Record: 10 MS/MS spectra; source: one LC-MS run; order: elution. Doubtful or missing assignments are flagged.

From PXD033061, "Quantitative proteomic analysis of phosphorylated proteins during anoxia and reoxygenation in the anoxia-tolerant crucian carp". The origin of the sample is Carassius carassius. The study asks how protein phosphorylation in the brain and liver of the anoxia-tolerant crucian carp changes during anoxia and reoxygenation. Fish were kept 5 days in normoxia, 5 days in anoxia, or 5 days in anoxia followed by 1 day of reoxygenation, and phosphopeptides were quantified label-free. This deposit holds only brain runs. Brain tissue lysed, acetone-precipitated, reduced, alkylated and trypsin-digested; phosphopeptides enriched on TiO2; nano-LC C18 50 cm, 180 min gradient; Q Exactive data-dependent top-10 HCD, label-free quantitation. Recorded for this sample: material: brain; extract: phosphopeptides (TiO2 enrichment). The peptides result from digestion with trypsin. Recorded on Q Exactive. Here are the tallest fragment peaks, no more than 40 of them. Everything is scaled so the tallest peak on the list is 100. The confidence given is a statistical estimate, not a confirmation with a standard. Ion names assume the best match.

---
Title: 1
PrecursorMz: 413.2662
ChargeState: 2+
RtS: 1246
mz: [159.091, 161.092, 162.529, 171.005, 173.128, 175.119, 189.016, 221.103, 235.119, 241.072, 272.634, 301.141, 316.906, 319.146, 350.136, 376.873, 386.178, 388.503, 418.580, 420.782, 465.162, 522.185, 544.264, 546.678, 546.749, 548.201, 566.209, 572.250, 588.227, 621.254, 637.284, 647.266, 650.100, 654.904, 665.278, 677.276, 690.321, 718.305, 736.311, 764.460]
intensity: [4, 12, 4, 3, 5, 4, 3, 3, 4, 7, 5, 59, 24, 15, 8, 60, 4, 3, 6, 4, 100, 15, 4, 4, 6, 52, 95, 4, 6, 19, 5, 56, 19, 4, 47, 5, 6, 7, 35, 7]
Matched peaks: nothing assigned
Interpretation: unassigned

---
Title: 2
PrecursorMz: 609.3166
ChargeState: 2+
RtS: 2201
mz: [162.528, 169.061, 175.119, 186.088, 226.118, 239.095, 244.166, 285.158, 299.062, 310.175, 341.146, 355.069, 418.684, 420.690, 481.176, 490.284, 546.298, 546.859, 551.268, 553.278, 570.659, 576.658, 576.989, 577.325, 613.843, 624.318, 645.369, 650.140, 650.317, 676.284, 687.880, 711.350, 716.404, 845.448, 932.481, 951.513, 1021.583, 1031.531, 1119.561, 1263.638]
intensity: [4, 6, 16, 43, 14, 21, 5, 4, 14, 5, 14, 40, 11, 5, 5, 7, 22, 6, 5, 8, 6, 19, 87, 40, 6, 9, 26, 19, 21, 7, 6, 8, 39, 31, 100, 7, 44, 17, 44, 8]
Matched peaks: 175.119 (y1+ +R), 310.175 (y6++), 716.404 (y7+ +P), 845.448 (y8+ +E), 932.481 (y9+ +S), 1031.531 (y10+ +V)
Interpretation: WVSEPSAGTKR
Probability: 95%
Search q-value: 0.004

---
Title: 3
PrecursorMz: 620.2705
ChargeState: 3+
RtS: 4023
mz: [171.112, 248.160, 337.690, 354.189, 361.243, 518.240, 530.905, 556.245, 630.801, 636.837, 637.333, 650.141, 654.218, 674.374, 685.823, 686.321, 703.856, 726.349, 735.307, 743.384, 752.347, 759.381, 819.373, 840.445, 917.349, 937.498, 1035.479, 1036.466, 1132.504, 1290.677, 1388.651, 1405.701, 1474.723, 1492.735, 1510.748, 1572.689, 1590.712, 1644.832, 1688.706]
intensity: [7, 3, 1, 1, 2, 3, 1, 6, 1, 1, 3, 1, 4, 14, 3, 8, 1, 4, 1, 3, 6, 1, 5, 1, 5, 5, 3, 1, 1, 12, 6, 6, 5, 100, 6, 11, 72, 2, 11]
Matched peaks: 248.160 (y2+ +TK), 361.243 (y3+ +L), 674.374 (y6+ +PSE), 337.690 (y6++), 1035.479 (y9+ +PPS[Phospho]), 518.240 (y9++), 1688.706 (y14+), 171.112 (b2+ +GI), 743.384 (y7-H3PO4+), 840.445 (y8-H3PO4+), 937.498 (y9-H3PO4+), 630.801 (y11-H3PO4++), 1388.651 (y12-H3PO4+), 735.307 (y12-NH3++), 752.347 (y13-H3PO4++), 1590.712 (y14-H3PO4+), 726.349 (b7-H3PO4+)
Interpretation: GISDQRS[Phospho]PPS[Phospho]PSELTK
Probability: 98%
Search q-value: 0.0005

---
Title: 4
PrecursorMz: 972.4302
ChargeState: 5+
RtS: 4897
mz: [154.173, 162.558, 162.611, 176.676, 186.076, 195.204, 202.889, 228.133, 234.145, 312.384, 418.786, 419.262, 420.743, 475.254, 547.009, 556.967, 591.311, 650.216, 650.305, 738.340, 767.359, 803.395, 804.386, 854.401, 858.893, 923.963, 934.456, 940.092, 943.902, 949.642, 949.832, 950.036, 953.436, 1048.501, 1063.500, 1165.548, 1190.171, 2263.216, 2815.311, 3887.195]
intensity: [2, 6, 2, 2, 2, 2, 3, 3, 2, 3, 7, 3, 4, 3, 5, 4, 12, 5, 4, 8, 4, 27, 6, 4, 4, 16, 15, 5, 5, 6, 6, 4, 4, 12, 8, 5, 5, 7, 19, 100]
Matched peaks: nothing assigned
Interpretation: not identified

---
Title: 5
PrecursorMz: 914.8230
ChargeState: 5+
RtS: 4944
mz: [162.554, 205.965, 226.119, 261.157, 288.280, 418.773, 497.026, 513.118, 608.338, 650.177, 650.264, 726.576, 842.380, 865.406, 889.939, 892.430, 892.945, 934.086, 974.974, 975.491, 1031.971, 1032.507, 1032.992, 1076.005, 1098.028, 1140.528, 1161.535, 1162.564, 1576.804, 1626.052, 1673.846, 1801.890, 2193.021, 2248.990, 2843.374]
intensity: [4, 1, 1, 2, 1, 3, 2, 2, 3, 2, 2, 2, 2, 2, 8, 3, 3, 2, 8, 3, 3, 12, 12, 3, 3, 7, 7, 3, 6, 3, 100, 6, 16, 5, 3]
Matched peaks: nothing assigned
Interpretation: unassigned

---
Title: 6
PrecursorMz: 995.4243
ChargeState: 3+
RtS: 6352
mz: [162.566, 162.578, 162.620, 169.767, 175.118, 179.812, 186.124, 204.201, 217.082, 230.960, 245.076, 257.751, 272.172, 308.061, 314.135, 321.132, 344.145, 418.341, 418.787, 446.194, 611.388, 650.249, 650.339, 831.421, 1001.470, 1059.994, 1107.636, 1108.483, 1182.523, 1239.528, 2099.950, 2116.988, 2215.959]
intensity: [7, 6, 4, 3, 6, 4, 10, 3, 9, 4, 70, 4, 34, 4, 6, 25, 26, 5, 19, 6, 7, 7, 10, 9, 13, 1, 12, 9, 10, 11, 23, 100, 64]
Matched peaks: 175.118 (y1+ +R), 272.172 (y2+ +P), 2215.959 (y20+), 1108.483 (y20++), 1239.528 (y22++ +DF), 245.076 (b2+ +DE), 344.145 (b3+ +V), 831.421 (y7-H3PO4+), 217.082 (a2+), 314.135 (int(PTD))
Interpretation: DEVYDFPTDVQGESALSDSPHQQS[Phospho]PR
Probability: 80%
Alternatives: DEVYDFPTDVQGESALSDS[Phospho]PHQQSPR - 5%

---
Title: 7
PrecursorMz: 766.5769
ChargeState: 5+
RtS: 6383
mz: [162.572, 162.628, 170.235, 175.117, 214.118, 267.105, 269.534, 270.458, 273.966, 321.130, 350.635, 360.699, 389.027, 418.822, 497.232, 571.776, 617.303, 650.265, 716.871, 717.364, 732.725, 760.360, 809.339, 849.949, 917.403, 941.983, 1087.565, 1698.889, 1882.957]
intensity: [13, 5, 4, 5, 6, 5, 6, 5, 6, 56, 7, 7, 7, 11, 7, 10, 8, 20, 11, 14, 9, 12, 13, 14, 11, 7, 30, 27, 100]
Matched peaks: 175.117 (y1+ +R), 1087.565 (y10+), 1698.889 (y16+), 849.949 (y16++), 1882.957 (y18+ +PS), 941.983 (y18++), 267.105 (b2+ +EH), 162.572 (b3++ +G), 917.403 (b17++), 809.339 (b15-H2O++)
Interpretation: EHGQHGPPS[Phospho]PPFSSLPTLPSPAVC[Carbamidomethyl]ALPHAAHTLGQR
Probability: 35%
Alternatives: EHGQHGPPSPPFSS[Phospho]LPTLPSPAVC[Carbamidomethyl]ALPHAAHTLGQR - 10%; EHGQHGPPSPPFS[Phospho]SLPTLPSPAVC[Carbamidomethyl]ALPHAAHTLGQR - 10%

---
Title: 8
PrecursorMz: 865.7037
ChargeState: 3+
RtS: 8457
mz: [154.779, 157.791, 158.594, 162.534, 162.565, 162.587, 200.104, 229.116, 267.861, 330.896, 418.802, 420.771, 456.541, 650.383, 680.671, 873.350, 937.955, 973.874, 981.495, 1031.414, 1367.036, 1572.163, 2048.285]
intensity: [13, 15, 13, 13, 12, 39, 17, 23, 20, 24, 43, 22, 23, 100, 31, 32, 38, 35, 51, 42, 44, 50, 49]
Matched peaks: nothing assigned
Interpretation: not identified

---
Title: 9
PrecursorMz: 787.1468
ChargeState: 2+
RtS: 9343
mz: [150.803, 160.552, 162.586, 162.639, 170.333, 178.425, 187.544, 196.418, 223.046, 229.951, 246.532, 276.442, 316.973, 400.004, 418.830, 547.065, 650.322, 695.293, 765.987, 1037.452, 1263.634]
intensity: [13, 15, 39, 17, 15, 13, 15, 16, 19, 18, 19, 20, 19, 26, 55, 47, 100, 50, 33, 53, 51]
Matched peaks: nothing assigned
Interpretation: unassigned

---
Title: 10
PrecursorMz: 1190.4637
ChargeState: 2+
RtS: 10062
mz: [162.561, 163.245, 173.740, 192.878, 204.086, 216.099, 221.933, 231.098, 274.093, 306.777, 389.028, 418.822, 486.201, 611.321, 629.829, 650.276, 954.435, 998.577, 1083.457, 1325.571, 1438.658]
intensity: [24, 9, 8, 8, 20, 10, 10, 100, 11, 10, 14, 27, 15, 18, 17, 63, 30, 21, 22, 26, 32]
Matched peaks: 231.098 (y2+ +PD), 1083.457 (b10+), 1325.571 (b12+ +EL), 1438.658 (b13+ +L)
Interpretation: [Gln->pyro-Glu]-QSQPSTAREDELLS[Phospho]ETS[Phospho]FPD
Probability: 15%
Alternatives: [Gln->pyro-Glu]-QSQPSTAREDELLSET[Phospho]S[Phospho]FPD - 10%; [Gln->pyro-Glu]-QSQPSTAREDELLS[Phospho]ET[Phospho]SFPD - 5%